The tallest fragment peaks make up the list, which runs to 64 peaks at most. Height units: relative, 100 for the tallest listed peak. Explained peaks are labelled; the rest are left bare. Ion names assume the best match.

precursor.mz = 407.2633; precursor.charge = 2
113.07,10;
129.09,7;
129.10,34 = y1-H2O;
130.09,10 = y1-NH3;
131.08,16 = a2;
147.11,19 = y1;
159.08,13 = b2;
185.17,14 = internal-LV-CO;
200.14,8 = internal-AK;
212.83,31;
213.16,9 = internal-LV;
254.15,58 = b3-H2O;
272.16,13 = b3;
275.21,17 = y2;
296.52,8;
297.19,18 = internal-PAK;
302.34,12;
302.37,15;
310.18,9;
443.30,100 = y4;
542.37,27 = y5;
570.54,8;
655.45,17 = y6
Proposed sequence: GTLVPAKK
Confidence in the match: 99%
Molecular formula: C37H68N10O10 | Theoretical neutral mass: 812.5120 Da | Error: +0.1 ppm | Share of listed intensity explained: 79% | Species: Saccharomyces cerevisiae | Measured neutral mass: 812.512 Da | Order not shown by the fragments: G1-T2, P5-A6

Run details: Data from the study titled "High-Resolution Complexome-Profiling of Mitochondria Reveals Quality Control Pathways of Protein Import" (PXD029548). organism=Saccharomyces cerevisiae. Complexome profiling of yeast mitochondria: digitonin-solubilised mitochondrial protein assemblies were separated by blue native gel electrophoresis, the gel lane was cryo-sliced into 0.3 mm slices and each slice was analysed by quantitative LC-MS to build abundance-mass profiles for the mitochondrial proteome. The profiles were used to find assemblies and quality-control factors at the protein import gate. Sample conditions: material: isolated mitochondria; extract: digitonin-solubilised protein complexes, blue native gel slice; fraction: gel slice 113. The proteins were cleaved with trypsin. Instrument used: Orbitrap Exploris 480.